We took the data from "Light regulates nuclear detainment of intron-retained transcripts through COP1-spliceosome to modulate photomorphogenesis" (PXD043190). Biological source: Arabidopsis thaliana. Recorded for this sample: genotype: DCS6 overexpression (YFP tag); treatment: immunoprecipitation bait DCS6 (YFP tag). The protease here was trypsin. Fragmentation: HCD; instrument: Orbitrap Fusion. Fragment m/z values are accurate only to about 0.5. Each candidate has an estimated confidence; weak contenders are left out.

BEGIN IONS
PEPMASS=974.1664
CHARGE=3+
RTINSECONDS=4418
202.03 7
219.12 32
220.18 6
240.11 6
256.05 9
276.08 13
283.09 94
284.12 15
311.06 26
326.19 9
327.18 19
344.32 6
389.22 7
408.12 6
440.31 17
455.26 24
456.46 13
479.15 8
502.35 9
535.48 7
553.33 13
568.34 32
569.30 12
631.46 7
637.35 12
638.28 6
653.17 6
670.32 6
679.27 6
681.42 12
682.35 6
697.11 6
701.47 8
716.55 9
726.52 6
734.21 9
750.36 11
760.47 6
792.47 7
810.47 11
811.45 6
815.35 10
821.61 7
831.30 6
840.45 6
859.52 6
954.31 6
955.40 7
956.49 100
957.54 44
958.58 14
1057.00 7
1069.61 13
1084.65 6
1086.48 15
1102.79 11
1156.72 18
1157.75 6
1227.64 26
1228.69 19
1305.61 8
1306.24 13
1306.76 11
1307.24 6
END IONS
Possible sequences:
1. M[Oxidation]YPSAALLGTDKDSNIASIPVEELIEK (0.99)
Calculated monoisotopic mass: 2919.4787 Da; Precursor error: -0.5 ppm; Intensity explained: 53%; Termini: one end was not made by the enzyme; Order taken from the database: M1-Y2, S4-A6, L8-S14, N15-I16, E26-K27
Matched peaks: 276.08 -> y2, 283.09 -> a2, 311.06 -> b2, 389.22 -> y3, 408.12 -> b3, 502.35 -> y4, 535.48 -> y9^2, 631.46 -> y5, 637.35 -> b6, 638.28 -> b6 13C, 681.42 -> b13-H2O^2, 734.21 -> b14^2, 750.36 -> b7, 760.47 -> y6, 859.52 -> y7, 956.49 -> y8, 957.54 -> y8 13C, 1069.61 -> y9, 1086.48 -> y20^2, 1156.72 -> y10, 1157.75 -> y10 13C, 1227.64 -> y11, 1228.69 -> y11 13C, 1305.61 -> y25^2